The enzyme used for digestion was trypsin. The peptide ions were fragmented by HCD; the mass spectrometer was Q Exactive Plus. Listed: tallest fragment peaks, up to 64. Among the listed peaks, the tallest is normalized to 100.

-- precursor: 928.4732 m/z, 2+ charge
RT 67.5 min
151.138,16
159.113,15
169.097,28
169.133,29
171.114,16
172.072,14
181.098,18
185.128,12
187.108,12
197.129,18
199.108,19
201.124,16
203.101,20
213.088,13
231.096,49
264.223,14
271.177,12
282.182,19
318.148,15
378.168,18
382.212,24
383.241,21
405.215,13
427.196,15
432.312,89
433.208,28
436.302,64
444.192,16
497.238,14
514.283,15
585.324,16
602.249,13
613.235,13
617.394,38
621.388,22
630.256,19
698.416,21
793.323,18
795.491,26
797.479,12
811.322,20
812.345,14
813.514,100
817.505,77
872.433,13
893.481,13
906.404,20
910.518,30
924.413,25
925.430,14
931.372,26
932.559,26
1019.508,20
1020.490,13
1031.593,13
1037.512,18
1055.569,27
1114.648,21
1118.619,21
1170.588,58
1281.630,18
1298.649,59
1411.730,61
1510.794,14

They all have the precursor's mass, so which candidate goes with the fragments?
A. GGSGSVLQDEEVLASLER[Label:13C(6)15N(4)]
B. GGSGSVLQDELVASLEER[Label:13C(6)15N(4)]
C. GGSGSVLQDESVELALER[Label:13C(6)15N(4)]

Choose A, GGSGSVLQDEEVLASLER[Label:13C(6)15N(4)].

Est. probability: 99%
Peaks accounted for: 1411.730 y12, 1298.649 y11, 1170.588 y10, 1055.569 y9, 698.416 y6, 1281.630 y11-NH3, 585.324 y5, 427.196 b6-H2O, 514.283 y4, 1510.794 y13, 185.128 y1, 797.479 y7